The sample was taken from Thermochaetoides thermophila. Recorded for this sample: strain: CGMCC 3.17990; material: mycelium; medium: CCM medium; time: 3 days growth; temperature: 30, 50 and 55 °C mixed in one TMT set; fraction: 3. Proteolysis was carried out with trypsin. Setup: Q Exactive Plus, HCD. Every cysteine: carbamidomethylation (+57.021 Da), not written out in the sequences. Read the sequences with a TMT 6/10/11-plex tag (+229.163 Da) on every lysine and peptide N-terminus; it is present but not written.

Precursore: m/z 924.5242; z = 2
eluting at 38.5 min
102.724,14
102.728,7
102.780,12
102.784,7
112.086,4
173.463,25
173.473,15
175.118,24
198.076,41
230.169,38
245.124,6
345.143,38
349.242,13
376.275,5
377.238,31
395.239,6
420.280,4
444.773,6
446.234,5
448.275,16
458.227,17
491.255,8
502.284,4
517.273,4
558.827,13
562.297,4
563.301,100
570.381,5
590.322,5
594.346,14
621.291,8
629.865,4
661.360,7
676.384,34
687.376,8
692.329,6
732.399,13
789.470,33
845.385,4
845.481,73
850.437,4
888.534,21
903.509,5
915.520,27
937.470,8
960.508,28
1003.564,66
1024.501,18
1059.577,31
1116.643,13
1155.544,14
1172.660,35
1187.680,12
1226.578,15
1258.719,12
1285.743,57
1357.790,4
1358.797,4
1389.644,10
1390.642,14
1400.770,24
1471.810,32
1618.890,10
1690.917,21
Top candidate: FADILVDLAAVASASR
Probability: 0.99
Not ruled out: none
Mods: only the fixed ones; Chemical formula: C80[13C]4H139N20[15N]O25; Calculated mass: 1847.0356 Da; Error: -0.9 ppm; Bond coverage: 12 of 15; From protein: ABC1 atypical kinase-like domain-containing protein (CTHT_0067700, G0SGV4); Location: 3-18; Species: Chaetomium thermophilum; Measured neutral mass: 1847.034 Da
Fragment matches:
mz,ion
175.118,y1+
491.255,y5+
590.322,y6+
661.360,y7+
732.399,y8+
845.481,y9+
960.508,y10+
1059.577,y11+
1172.660,y12+
1285.743,y13+
1400.770,y14+
1471.810,y15+
377.238,b1+
448.275,b2+
563.301,b3+
676.384,b4+
789.470,b5+
888.534,b6+
1003.564,b7+
1116.643,b8+
1187.680,b9+
1258.719,b10+
1357.790,b11+
245.124,y2-NH3+
349.242,a1+
420.280,a2+
915.520,p-H2O++
112.086,immonium R-NH3
230.169,cleaved tag
1358.797,b11+ isotope